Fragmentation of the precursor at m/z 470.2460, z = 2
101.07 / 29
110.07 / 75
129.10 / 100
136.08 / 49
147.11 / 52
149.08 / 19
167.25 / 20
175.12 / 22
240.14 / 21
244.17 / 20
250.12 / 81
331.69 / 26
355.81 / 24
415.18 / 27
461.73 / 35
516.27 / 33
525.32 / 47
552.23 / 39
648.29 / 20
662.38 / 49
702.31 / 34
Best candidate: NYHHIQK
How sure: 0.90
Other possibilities: none in contention
Modifications: none | Formula: C42H62N14O11 | Monoisotopic mass: 938.4722 Da | Error: +5.5 ppm | Share of listed intensity explained: 80%
Identified fragments:
129.10 y1-H2O
250.12 a2
110.07 immonium H
147.11 y1
136.08 immonium Y
662.38 y5
525.32 y4
552.23 b4
461.73 prec-NH3 2+
516.27 HHIQ internal
101.07 immonium Q
415.18 b3
331.69 y5 2+
648.29 b5-NH3

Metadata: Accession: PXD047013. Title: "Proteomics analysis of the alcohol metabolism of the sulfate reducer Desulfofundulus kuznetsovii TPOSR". Origin (species): Desulfofundulus sp. TPOSR. Recorded for this sample: strain: TPOSR (DSM 110707); genome: GCF_011393055.1; material: cells; treatment: lactate (20 mM) as electron donor; time: mid-exponential phase. For digestion, trypsin was used. MS2 spectra: HCD, acquired on Orbitrap Exploris 480.